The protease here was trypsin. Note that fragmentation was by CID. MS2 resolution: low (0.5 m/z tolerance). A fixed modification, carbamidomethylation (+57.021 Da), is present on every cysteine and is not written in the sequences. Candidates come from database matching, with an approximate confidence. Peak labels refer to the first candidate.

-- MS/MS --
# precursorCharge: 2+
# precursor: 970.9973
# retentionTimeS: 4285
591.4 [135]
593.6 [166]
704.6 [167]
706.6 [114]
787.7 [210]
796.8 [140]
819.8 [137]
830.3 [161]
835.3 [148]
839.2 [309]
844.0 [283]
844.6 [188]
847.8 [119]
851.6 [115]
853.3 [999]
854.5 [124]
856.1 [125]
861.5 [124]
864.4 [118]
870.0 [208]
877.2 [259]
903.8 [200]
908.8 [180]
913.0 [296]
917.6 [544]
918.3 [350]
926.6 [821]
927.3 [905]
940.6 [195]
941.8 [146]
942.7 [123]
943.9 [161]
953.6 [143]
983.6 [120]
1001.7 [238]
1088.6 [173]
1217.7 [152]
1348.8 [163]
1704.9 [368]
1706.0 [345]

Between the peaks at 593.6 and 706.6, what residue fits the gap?
gap=113.0; residue=leucine or isoleucine (L/I); residue mass=113.1

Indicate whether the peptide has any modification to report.
No, none to report.

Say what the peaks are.
mz,ion
593.6,y(5)
706.6,y(6)
940.6,y(8)
1088.6,b(10)
1348.8,b(12)
1704.9,b(15)
853.3,b(15)++
926.6,b(16)++
704.6,y(12)-H2O++
983.6,b(9)-H2O
1217.7,b(11)-H2O
917.6,b(16)-H2O++
1706.0,b(15) isotope

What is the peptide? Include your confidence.
DVTLSQEDISFIDKLFA 99%

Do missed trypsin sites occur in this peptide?
Number missed: 1, directly after K14.

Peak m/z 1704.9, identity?
The ion observed at m/z 1704.9 is b(15). It represents the first 15 residues (DVTLSQEDISFIDKL), charge 1+.

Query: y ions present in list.
y5, y6 and y8.